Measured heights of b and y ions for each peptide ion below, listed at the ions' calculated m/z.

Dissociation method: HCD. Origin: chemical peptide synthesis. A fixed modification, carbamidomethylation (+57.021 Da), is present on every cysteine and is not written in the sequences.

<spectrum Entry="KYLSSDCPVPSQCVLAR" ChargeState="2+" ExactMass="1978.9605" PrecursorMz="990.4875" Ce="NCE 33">
<peak_mz>175.12 246.16 292.17 359.24 405.25 458.31 465.74 492.28 579.31 618.34 643.82 694.34 746.40 788.37 833.43 844.91 854.37 926.44 930.48 951.42 1029.55 1050.49 1126.60 1147.55 1286.63 1401.66 1488.69 1575.73 1688.81</peak_mz>
<I>81 42 52 53 112 24 8 43 33 48 22 201 27 6 47 10 126 9 1000 20 61 215 603 8 338 106 116 163 36</I>
<label>"y1" "y2" "b2" "y3" "b3" "y4" "y8(2+)" "b4" "b5" "y5" "y11(2+)" "b6" "y6" "y14(2+)" "y7" "y15(2+)" "b7" "y16(2+)" "y8" "b8" "y9" "b9" "y10" "b10" "y11" "y12" "y13" "y14" "y15"</label>
</spectrum>

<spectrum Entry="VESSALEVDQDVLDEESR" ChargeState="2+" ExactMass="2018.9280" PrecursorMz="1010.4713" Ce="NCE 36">
<peak_mz>175.12 229.12 262.15 316.15 391.19 474.22 520.24 587.30 635.26 716.35 748.35 847.42 962.44 1090.50 1205.53 1304.60 1433.64 1546.72 1617.76 1704.79</peak_mz>
<I>249 620 543 124 276 118 1000 58 358 39 303 717 275 503 749 635 372 207 45 39</I>
<label>"y1" "b2" "y2" "b3" "y3" "b5" "y4" "b6" "y5" "b7" "y6" "y7" "y8" "y9" "y10" "y11" "y12" "y13" "y14" "y15"</label>
</spectrum>

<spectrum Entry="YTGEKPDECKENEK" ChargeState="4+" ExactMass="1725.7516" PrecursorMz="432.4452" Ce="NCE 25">
<peak_mz>147.11 265.12 324.17 383.50 390.20 396.18 404.19 426.20 460.70 468.71 469.21 488.22 519.24 521.90 526.22 574.75 638.80 647.34 703.32 731.83 807.37 1148.49</peak_mz>
<I>42 78 10 18 14 8 132 30 12 67 36 796 68 1000 18 285 115 31 33 50 11 11</I>
<label>"y1" "b2" "y5(2+)" "y9(3+)" "y3" "b7(2+)" "y6(2+)" "y10(3+)" "b8(2+)" "y7(2+)" "y11(3+)" "y12(3+)" "y4" "y13(3+)" "y8(2+)" "y9(2+)" "y10(2+)" "y5" "y11(2+)" "y12(2+)" "y6" "y9"</label>
</spectrum>

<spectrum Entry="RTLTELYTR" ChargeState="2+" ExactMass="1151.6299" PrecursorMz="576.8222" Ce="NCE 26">
<peak_mz>175.12 258.16 439.23 439.24 552.31 601.33 681.36 714.41 877.48 895.49 978.53 996.54</peak_mz>
<I>908 57 46 46 850 1000 48 331 610 184 618 777</I>
<label>"y1" "b2" "y3" "b7(2+)" "y4" "b5" "y5" "b6" "b7" "y7" "b8" "y8"</label>
</spectrum>

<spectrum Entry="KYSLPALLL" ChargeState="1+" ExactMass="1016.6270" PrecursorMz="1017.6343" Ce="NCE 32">
<peak_mz>245.19 292.17 358.27 379.20 492.28 526.36 589.33 639.44 660.37 726.48 773.46 886.54</peak_mz>
<I>56 87 62 71 523 1000 38 111 301 32 767 620</I>
<label>"y2" "b2" "y3" "b3" "b4" "y5" "b5" "y6" "b6" "y7" "b7" "b8"</label>
</spectrum>

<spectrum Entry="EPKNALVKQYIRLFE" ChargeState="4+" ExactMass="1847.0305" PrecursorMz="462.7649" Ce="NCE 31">
<peak_mz>148.06 295.13 339.20 408.21 460.61 504.80 518.64 541.32 548.81 564.31 567.67 573.67 598.35 642.87 653.36 654.89 677.40 690.41 747.43 777.46 840.46 968.52 1096.61</peak_mz>
<I>1000 235 15 50 26 16 22 39 271 900 17 64 375 13 15 58 176 63 19 22 166 306 21</I>
<label>"y1" "y2" "y5(2+)" "y3" "y11(3+)" "b9(2+)" "b13(3+)" "y13(3+)" "y8(2+)" "y4" "b14(3+)" "y14(3+)" "y9(2+)" "b11(2+)" "b6" "y10(2+)" "y5" "y11(2+)" "y12(2+)" "b13(2+)" "y6" "y7" "y8"</label>
</spectrum>

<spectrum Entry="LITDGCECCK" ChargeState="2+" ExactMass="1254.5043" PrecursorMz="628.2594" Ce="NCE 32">
<peak_mz>147.11 227.18 307.14 328.22 467.17 515.18 571.72 596.22 756.25 813.27 928.30 1029.34 1142.43</peak_mz>
<I>84 282 62 37 117 40 29 76 42 360 230 1000 64</I>
<label>"y1" "b2" "y2" "b3" "y3" "y8(2+)" "y9(2+)" "y4" "y5" "y6" "y7" "y8" "y9"</label>
</spectrum>

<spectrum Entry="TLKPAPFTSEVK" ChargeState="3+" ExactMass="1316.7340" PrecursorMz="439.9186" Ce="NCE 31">
<peak_mz>147.11 215.14 246.18 256.17 282.16 304.69 343.23 375.22 378.23 404.22 462.26 488.26 511.32 552.31 563.30 608.38 710.37 755.45 807.42 878.46 975.51</peak_mz>
<I>265 188 444 46 48 509 24 94 28 285 455 63 771 241 1000 58 413 83 171 33 166</I>
<label>"y1" "b2" "y2" "b5(2+)" "y5(2+)" "b6(2+)" "b3" "y3" "b7(2+)" "y7(2+)" "y4" "y9(2+)" "b5" "y10(2+)" "y5" "b6" "y6" "b7" "y7" "y8" "y9"</label>
</spectrum>

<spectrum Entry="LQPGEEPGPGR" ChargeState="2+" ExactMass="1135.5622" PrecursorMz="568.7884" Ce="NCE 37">
<peak_mz>175.12 242.15 448.22 483.27 612.31 741.35 798.37 895.43</peak_mz>
<I>172 197 292 623 136 75 184 1000</I>
<label>"y1" "b2" "y9(2+)" "y5" "y6" "y7" "y8" "y9"</label>
</spectrum>

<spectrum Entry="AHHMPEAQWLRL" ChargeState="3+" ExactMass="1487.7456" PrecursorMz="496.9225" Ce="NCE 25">
<peak_mz>132.10 209.10 239.10 287.63 288.20 294.19 346.16 352.15 358.22 387.67 393.73 401.29 451.70 477.20 506.78 544.74 572.30 574.26 587.37 601.28 640.83 679.33 703.30 709.36 715.42 774.34 786.46 902.39 915.50 1012.56</peak_mz>
<I>15 72 26 56 143 59 249 436 47 418 24 363 331 393 169 59 16 3 1000 4 24 10 159 12 344 172 230 127 39 40</I>
<label>"y1" "b2" "b4(2+)" "b5(2+)" "y2" "y4(2+)" "b3" "b6(2+)" "y5(2+)" "b7(2+)" "y6(2+)" "y3" "b8(2+)" "b4" "y8(2+)" "b9(2+)" "y9(2+)" "b5" "y4" "b10(2+)" "y10(2+)" "b11(2+)" "b6" "y11(2+)" "y5" "b7" "y6" "b8" "y7" "y8"</label>
</spectrum>

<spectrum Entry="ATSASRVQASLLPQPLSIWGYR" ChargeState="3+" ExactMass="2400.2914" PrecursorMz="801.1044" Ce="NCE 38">
<peak_mz>173.09 175.12 395.20 496.27 574.29 581.28 673.36 694.37 781.40 872.46 894.48 959.49 991.54 1071.59 1072.57 1119.59 1185.66 1216.65 1410.77</peak_mz>
<I>151 304 79 46 50 104 62 74 199 66 103 200 1000 43 363 58 264 645 49</I>
<label>"b2" "y1" "y3" "y8(2+)" "b6" "y4" "b7" "y5" "y6" "b9" "y7" "b10" "y8" "y19(2+)" "b11" "y9" "b12" "y10" "b14"</label>
</spectrum>

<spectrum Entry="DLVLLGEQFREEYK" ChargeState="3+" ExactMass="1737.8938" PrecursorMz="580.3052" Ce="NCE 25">
<peak_mz>147.11 229.12 310.18 328.19 439.22 441.27 500.25 554.35 564.77 593.28 649.82 706.36 724.36 755.90 871.43 999.49 1185.55</peak_mz>
<I>16 316 67 186 4 71 6 24 21 459 520 1000 3 826 4 4 16</I>
<label>"y1" "b2" "y2" "b3" "y3" "b4" "y7(2+)" "b5" "y8(2+)" "y9(2+)" "y10(2+)" "y11(2+)" "y5" "y12(2+)" "y6" "y7" "y9"</label>
</spectrum>